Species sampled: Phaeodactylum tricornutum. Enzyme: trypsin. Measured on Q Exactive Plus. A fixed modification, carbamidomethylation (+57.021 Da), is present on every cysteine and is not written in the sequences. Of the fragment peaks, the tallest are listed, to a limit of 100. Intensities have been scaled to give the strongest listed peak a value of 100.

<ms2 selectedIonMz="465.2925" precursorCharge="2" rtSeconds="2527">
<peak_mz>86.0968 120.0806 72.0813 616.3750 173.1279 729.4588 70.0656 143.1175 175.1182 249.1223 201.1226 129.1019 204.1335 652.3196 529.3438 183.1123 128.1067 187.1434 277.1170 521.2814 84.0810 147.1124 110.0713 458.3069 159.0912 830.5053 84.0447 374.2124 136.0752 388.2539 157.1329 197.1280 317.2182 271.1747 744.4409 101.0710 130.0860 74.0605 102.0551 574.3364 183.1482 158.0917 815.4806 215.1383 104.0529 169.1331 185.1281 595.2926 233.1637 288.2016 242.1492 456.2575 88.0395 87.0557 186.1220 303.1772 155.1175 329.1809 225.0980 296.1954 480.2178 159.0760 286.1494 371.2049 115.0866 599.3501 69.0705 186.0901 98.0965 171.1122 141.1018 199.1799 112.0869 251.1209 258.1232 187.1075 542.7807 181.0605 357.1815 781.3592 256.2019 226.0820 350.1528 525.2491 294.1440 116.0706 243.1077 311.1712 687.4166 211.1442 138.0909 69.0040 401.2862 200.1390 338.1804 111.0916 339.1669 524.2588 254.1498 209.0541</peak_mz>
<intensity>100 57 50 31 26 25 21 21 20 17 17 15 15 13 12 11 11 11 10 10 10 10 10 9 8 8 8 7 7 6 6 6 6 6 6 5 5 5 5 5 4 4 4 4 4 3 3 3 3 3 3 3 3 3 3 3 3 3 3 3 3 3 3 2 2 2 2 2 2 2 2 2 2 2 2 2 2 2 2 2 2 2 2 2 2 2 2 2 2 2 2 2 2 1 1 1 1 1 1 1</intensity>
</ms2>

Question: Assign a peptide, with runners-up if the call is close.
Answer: VTLSAGILR
Confidence: almost certain, 99%

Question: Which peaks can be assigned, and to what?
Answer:
m/z 72.0813: immonium V
m/z 74.0605: immonium T
m/z 86.0968: immonium L/I
m/z 112.0869: immonium R-NH3
m/z 143.1175: internal-GI-CO
m/z 158.0917: y1-NH3
m/z 159.0760: internal-SA
m/z 171.1122: internal-GI
m/z 173.1279: a2
m/z 175.1182: y1
m/z 183.1123: b2-H2O
m/z 187.1434: internal-TL-CO
m/z 197.1280: internal-TL-H2O
m/z 201.1226: b2
m/z 215.1383: internal-TL
m/z 242.1492: internal-AGI
m/z 271.1747: y2-NH3
m/z 288.2016: y2
m/z 296.1954: b3-H2O
m/z 329.1809: internal-LSAG
m/z 401.2862: y3
m/z 458.3069: y4
m/z 529.3438: y5
m/z 599.3501: y6-NH3
m/z 616.3750: y6
m/z 729.4588: y7
m/z 830.5053: y8
Likely co-fragmented peptide: QNLWAIGK/2 at m/z 465.26, with y1 147.1124, y2 204.1335, b2 243.1077, y3 317.2182, y4 388.2539, y5 574.3364, y6 687.4166